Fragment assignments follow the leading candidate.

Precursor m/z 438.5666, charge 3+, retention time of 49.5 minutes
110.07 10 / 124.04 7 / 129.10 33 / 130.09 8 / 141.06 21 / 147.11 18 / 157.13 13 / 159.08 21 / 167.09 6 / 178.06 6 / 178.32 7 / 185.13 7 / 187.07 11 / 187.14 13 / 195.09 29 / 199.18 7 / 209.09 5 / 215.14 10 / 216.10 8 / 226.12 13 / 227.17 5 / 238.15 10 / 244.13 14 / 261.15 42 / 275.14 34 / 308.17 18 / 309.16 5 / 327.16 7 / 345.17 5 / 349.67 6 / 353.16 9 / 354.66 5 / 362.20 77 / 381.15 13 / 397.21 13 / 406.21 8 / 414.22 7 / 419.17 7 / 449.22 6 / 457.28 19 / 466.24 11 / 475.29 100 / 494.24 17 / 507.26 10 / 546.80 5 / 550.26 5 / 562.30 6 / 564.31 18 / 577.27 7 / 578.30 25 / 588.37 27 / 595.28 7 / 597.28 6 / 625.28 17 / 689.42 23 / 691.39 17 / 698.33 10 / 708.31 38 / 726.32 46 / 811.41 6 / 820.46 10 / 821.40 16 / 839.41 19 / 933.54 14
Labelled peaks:
110.07 → H immonium
129.10 → y1-H2O+
130.09 → y1-NH3+
147.11 → y1+
159.08 → a2+
167.09 → GH-CO internal
187.07 → b2+
187.14 → TL-CO internal
195.09 → GH internal
199.18 → LL-CO internal
215.14 → TL internal
216.10 → a3+
227.17 → LL internal
238.15 → y4++
244.13 → y2-NH3+
261.15 → y2+
308.17 → GHI internal
345.17 → y3-NH3+
353.16 → a4+
354.66 → b7-H2O++
362.20 → y3+
381.15 → b4+
457.28 → y4-H2O+
466.24 → a5+
475.29 → y4+
494.24 → b5+
564.31 → y10++
588.37 → y5+
597.28 → a6+
625.28 → b6+
689.42 → y6+
698.33 → a7+
708.31 → b7-H2O+
726.32 → b7+
811.41 → a8+
820.46 → y7+
821.40 → b8-H2O+
839.41 → b8+
933.54 → y8+
Call: GEGHIMTLLTNK (prob. 0.99)
Formula: C56H96N16O18S; Theoretical neutral mass: 1312.6809 Da; Precursor error: -2.2 ppm; Backbone bonds with an ion: 9 of 11; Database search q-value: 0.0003; Precursor neutral mass: 1312.678 Da

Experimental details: Species listed for the study: Yarrowia lipolytica and Rhodotorula toruloides. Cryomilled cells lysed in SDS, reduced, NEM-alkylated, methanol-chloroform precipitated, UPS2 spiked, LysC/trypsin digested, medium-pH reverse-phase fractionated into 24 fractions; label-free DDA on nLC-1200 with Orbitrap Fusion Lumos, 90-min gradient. Proteolytic enzyme: trypsin. Ions fragmented via HCD.